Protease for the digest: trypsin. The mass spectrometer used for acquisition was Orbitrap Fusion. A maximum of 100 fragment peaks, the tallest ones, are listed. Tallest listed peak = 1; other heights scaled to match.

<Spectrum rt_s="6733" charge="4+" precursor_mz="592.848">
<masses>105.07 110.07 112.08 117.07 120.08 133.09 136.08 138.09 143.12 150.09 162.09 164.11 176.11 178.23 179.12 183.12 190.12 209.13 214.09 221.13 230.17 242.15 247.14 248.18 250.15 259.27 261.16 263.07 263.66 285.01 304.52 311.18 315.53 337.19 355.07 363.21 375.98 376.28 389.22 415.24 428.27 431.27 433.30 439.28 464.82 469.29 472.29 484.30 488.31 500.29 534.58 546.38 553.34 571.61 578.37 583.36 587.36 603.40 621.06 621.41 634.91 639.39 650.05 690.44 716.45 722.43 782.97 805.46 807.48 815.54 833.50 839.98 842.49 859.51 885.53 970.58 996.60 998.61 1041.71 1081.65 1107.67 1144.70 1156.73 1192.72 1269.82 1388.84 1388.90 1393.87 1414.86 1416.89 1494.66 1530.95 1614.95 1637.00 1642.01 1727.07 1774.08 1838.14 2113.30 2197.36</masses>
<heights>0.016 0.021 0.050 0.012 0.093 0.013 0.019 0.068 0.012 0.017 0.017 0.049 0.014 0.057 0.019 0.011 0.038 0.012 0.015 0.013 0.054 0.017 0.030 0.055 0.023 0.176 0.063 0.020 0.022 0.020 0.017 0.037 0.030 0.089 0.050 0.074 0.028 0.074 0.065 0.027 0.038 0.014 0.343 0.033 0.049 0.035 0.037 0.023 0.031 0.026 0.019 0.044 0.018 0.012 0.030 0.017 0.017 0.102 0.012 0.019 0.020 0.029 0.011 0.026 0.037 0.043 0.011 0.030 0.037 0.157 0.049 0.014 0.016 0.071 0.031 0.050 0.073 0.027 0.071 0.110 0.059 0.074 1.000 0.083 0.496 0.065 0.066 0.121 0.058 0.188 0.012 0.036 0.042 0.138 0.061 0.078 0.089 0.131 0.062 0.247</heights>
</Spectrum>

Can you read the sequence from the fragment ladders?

For the precursor at m/z 592.848 in charge state 4+, the neutral mass is 2367.363 Da.

y series, read from the C-terminus, beginning at water plus a proton (19.018):
y1 376.28: +357.26 = K(+229.16)
y2 433.30: +57.02 = G
y3 546.38: +113.08 = L/I
y4 603.40: +57.02 = G
y5 690.44: +87.04 = S
y6 805.46: +115.02 = D
End of the y ladder to MH+: 1562.91 = unidentified residues

Start at 1.007 (a proton) and follow the b series from the N-terminus:
b? 815.54: +814.53 = unidentified residues
b? 1041.71: +226.17 = a mass that would fit L/I + L/I
b? 1156.73: +115.02 = D
b? 1269.82: +113.09 = L/I
b? 1416.89: +147.07 = F

Given the precursor mass, the b ion at 1416.89 and the y ion at 805.46 break bonds that are 147.03 apart: M(+15.99)

These steps get as far as [814.53][226.17]DLFM(ox)DSGLGK(tmt), leaving the gaps open. L = Leu or Ile.

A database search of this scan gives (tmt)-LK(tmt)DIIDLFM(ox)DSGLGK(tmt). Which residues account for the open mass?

(tmt)-LK(tmt)D weighs 814.532, for the gap of 814.53.
II weighs 226.168, for the gap of 226.17.
Total: 2367.369 Da calculated, 2367.363 Da from the precursor.

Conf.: 0.99
Peak identities:
120.08 → imm. F
230.17 → tag ion
261.16 → internal LF
263.07 → internal M(ox)D
376.28 → y1
433.30 → y2
464.82 → b4++
546.38 → y3
603.40 → y4
690.44 → y5
805.46 → y6
815.54 → b3
839.98 → b10++
1041.71 → b5
1156.73 → b6
1269.82 → b7
1388.90 → a8
1416.89 → b8
1614.95 → b10-CH4SO